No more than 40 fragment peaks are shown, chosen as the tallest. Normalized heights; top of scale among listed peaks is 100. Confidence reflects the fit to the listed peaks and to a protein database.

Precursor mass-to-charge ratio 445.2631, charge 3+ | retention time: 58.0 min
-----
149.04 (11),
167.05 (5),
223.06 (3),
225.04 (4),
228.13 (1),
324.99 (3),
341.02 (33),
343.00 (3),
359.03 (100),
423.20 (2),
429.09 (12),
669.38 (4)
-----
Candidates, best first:
#1 LNIPNIPLHFR, 60%
Precursor neutral mass: 1332.767 Da
Matched peaks: y5 (669.38); b2 (228.13)

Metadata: The sample analysed here came from Drosophila melanogaster. Sample conditions: strain: S2 cells; material: nuclear extract; extract: immunoprecipitation eluate. The proteins were cleaved with trypsin. The peptides were measured on Orbitrap Fusion Lumos.